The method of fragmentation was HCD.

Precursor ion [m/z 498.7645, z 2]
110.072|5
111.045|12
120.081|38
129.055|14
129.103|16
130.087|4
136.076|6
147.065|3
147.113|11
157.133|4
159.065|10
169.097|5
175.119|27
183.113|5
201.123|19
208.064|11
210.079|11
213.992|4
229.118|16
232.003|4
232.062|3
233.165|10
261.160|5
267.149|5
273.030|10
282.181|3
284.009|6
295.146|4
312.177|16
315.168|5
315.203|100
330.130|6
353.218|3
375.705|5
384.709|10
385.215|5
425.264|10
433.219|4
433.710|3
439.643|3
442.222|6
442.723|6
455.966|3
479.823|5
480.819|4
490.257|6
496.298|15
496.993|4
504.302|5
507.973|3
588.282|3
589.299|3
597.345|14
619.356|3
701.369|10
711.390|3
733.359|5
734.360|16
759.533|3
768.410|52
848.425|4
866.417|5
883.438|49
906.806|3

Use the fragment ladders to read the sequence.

Precursor neutral mass is 995.514 Da (m/z 498.7645, charge state 2+).

y ions, from the C-terminus, starting at water plus a proton (19.018):
y1 175.119: +156.101 = R
y2 312.177: +137.058 = H
y3 425.264: +113.087 = L/I
y4 496.298: +71.034 = A
y5 597.345: +101.047 = T
y6 711.390: +114.045 = N
y7 768.410: +57.020 = G
y8 883.438: +115.028 = D
Final y -> MH+: 113.08 = L/I

The match is IDGNTALHR (calculated mass 995.515 Da). These steps cannot tell L from I.

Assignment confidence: secure
Matched peaks: 175.119 -> y1; 312.177 -> y2; 425.264 -> y3; 496.298 -> y4; 597.345 -> y5; 711.390 -> y6; 768.410 -> y7; 384.709 -> y7++; 883.438 -> y8; 442.222 -> y8++; 229.118 -> b2; 375.705 -> y7-H2O++; 866.417 -> y8-NH3; 433.219 -> y8-H2O++; 433.710 -> y8-NH3++; 201.123 -> a2; 110.072 -> H immonium; 442.723 -> y8++ isotope